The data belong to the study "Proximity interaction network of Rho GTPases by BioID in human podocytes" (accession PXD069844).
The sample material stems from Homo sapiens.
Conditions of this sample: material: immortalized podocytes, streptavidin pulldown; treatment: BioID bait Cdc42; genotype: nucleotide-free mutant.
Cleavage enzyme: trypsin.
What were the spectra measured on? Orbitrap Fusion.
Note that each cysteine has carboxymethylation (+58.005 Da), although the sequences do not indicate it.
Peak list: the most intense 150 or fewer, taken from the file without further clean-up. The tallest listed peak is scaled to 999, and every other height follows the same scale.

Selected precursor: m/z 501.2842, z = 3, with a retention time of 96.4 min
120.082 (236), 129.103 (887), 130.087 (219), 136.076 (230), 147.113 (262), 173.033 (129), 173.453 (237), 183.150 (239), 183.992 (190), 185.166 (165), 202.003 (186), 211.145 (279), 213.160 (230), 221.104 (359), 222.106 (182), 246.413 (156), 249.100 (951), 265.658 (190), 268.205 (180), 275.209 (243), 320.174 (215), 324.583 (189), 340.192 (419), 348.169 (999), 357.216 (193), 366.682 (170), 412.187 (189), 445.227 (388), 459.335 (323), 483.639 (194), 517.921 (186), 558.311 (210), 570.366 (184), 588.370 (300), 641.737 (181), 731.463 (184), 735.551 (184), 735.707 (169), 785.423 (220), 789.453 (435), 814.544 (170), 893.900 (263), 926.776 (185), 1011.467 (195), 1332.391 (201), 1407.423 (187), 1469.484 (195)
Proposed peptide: [Gln->pyro-Glu]-QHVPLEQVEALKK (almost certain, 99%)
PTMs: cyclisation to pyroglutamate on the N-terminus | Mass error: +0.5 ppm | Cleavages seen: 8 of 12 | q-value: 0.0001 | From protein: Uveal autoantigen with coiled-coil domains and ankyrin repeats (UACA, Q9BZF9) | Measured neutral mass: 1500.831 Da | Order not shown by the fragments: Q1-H2, E6-V8, A10-L11
Interpreted peaks: 129.103 -> y(1)-H2O, 130.087 -> y(1)-NH3, 147.113 -> y(1), 221.104 -> a(2), 249.100 -> b(2), 275.209 -> y(2), 320.174 -> a(3), 340.192 -> int PLE, 348.169 -> b(3), 445.227 -> b(4), 459.335 -> y(4), 558.311 -> b(5), 570.366 -> y(5)-H2O, 588.370 -> y(5)